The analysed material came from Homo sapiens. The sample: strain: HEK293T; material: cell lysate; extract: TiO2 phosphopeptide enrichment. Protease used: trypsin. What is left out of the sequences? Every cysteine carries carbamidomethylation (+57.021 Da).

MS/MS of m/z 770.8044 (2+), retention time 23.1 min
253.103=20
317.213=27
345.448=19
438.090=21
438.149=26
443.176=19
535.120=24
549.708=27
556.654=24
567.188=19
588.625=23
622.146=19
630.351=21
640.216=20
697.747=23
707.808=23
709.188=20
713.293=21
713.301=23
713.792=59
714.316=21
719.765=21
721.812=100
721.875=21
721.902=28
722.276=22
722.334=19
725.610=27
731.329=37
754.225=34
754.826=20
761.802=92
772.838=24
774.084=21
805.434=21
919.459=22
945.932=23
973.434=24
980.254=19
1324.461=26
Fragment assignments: y3 +VAK (317.213) | y8 (919.459) | y12^2+ (713.293) | b4 (535.120) | b5 +S (622.146) | b8 +DDQ (980.254) | b12^2+ (697.747) | b7-H3PO4 (754.225) | prec-H3PO4^2+ (721.812) | prec-H2O^2+ (761.802)
Proposed sequence: DHS[+79.9663]DSDDQMLVAK, probability 0.70; else DHSDS[+79.9663]DDQMLVAK, probability 0.30
The peaks do not settle the modification site.
Protein: G patch domain-containing protein 2 (GPATCH2, Q9NW75)
Taxon: Homo sapiens
Neutral mass: 1539.594 Da